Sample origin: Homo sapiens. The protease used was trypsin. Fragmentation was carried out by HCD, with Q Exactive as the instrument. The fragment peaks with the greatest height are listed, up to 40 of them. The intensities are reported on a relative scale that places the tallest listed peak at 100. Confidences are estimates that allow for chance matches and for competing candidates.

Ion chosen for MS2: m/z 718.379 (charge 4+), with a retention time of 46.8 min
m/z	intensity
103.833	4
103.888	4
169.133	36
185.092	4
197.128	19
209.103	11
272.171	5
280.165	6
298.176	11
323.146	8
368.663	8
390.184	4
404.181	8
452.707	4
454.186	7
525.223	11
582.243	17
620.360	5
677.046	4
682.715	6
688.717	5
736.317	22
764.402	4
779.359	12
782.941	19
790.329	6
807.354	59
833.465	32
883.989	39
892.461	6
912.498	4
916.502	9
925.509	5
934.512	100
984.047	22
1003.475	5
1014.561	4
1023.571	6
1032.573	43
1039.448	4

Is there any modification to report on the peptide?
None.

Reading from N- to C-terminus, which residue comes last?
Arginine, R.

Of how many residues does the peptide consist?
It contains 27 residues.

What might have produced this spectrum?
AHNMAGPGAPVTTTEPVTVQEILQRPR (very high, 99%)

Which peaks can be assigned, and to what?
272.171 y2
620.360 y10^2
782.941 y13^2
833.465 y14^2
883.989 y15^2
934.512 y16^2
984.047 y17^2
1032.573 y18^2
688.717 y18^3
209.103 b2
323.146 b3
454.186 b4
525.223 b5
582.243 b6
736.317 b8
368.663 b8^2
807.354 b9
404.181 b9^2
452.707 b10^2
1003.475 b11
925.509 y16-H2O^2
1023.571 y18-H2O^2
790.329 b9-NH3
779.359 a9
169.133 int(PV-CO)
197.128 int(PV)
280.165 int(PVT-H2O)
298.176 int(PVT)

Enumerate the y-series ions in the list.
y2, y10, y13, y14, y15, y16, y17 and y18.

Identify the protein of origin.
Myosin-binding protein C, cardiac-type (MYBPC3, Q14896), residues 946 to 972.

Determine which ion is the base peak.
At m/z 934.512 the ion is y16^2, which denotes the last 16 residues (TTTEPVTVQEILQRPR), charge 2+.

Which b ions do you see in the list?
b2, b3, b4, b5, b6, b8, b9, b10 and b11.